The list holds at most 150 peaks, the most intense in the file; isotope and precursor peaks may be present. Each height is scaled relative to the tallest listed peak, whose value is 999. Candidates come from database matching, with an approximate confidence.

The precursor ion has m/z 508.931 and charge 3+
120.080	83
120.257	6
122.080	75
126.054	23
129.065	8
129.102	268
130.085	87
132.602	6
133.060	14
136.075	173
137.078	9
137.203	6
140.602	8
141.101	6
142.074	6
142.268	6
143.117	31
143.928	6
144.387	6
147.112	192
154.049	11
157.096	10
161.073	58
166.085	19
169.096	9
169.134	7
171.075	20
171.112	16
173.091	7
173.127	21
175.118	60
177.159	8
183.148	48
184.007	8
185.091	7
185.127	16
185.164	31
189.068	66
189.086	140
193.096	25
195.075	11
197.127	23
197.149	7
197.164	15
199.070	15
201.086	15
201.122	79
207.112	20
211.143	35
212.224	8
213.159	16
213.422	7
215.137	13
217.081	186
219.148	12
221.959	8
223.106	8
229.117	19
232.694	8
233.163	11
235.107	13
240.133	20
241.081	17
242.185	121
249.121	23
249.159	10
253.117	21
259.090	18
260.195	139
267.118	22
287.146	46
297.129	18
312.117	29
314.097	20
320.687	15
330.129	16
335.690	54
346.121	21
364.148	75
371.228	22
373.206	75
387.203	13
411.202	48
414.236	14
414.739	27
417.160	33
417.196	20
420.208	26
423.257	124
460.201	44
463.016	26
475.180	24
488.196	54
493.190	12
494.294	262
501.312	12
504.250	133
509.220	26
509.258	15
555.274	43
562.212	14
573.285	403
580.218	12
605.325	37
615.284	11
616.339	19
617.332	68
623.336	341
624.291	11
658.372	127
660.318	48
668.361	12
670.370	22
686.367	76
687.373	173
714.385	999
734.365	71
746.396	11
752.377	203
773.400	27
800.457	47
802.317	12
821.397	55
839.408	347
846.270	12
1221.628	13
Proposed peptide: LKESDISEEAYIK - very high
Modifications: none
Chemical formula: C67H109N15O25
Calculated monoisotopic mass: 1523.7719 Da
Explained intensity: 58%
Order taken from the database: L1-K2, S4-D5
Ion assignments: 147.112 (y1) | 260.195 (y2) | 423.257 (y3) | 494.294 (y4) | 623.336 (y5) | 752.377 (y6) | 839.408 (y7) | 420.208 (y7++) | 242.185 (b2) | 371.228 (b3) | 573.285 (b5) | 287.146 (b5++) | 686.367 (b6) | 773.400 (b7) | 387.203 (b7++) | 129.102 (y1-H2O) | 130.085 (y1-NH3) | 605.325 (y5-H2O) | 734.365 (y6-H2O) | 821.397 (y7-H2O) | 411.202 (y7-H2O++) | 555.274 (b5-H2O) | 668.361 (b6-H2O) | 624.291 (b11-H2O++) | 658.372 (a6) | 173.091 (int EA-CO) | 173.127 (int IS-CO) | 189.086 (int ES-CO) | 199.070 (int ES-H2O) | 201.086 (int EA) | 201.122 (int IS) | 207.112 (int AY-CO) | 217.081 (int ES) | 229.117 (int DI) | 235.107 (int AY) | 241.081 (int EE-H2O) | 259.090 (int EE) | 312.117 (int EEA-H2O) | 330.129 (int EEA) | 346.121 (int SEE) | 364.148 (int EAY) | 417.160 (int SEEA) | 460.201 (int KESD) | 493.190 (int EEAY) | 136.075 (imm Y) | 137.078 (imm Y isotope)

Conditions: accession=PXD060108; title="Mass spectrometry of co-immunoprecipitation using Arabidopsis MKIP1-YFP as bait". The material is from Arabidopsis thaliana. Sample conditions: strain: Col-0; extract: anti-YFP co-immunoprecipitate. Digestion was done with trypsin. These spectra were measured on Q Exactive. Peaks come from MaxQuant's processed lists, in which most multiply charged fragments are given as 1+.